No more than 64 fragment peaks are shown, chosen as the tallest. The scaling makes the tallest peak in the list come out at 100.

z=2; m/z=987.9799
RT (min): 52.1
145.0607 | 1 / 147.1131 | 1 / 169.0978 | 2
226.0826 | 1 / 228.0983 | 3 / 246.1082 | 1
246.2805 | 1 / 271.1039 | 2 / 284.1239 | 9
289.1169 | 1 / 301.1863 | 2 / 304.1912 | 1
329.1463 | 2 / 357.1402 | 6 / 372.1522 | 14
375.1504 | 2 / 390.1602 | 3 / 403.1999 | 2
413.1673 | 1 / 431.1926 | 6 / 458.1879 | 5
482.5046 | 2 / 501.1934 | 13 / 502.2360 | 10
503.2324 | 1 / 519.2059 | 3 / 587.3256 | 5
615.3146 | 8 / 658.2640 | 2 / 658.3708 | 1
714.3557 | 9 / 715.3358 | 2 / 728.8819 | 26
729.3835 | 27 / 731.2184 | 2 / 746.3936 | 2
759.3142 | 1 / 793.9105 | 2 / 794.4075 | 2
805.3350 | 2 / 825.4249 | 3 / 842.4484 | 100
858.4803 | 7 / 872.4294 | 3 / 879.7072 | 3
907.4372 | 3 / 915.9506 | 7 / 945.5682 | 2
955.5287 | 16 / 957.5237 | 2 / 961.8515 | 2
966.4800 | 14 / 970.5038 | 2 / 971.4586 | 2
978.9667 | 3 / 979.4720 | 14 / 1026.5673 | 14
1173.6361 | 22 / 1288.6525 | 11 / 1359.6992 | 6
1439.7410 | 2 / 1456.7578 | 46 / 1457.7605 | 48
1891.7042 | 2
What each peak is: 145.0607: b1, 147.1131: y1, 169.0978: internal-PA, 228.0983: internal-SGT-H2O, 246.1082: internal-SGT, 271.1039: b3-H2O, 284.1239: internal-PAD, 289.1169: b3, 301.1863: y3, 372.1522: b4-H2O, 375.1504: internal-SGTE, 390.1602: b4, 413.1673: internal-EPAD, 431.1926: internal-PADF, 501.1934: b5-H2O, 519.2059: b5, 587.3256: y12^2, 615.3146: internal-PADFAL, 658.3708: y7, 728.8819: y15^2, 729.3835: y15^2+i, 825.4249: y9-NH3, 842.4484: y9, 872.4294: y18^2, 907.4372: y19-NH3^2, 915.9506: y19^2, 955.5287: y10, 978.9667: precursor-H2O^2, 979.4720: precursor-NH3^2, 1026.5673: y11, 1173.6361: y12, 1288.6525: y13, 1359.6992: y14, 1439.7410: y15-NH3, 1456.7578: y15, 1457.7605: y15+i
Peptide: (carb)-TSGTEPADFALPSSRGGPGK 99%
Precursor mass error: +0.5 ppm | Bond coverage: 14 of 19 | Organism: Homo sapiens | Stretches of unproven order: P12-S13, S14-G17, P18-G19

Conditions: Species sampled: Homo sapiens. Sample details: strain: U2OS; treatment: hydroxyurea; time: 24 h; extract: His10-SUMO-2 conjugate purification (denaturing). The proteins underwent trypsin digestion. Fragmentation = HCD.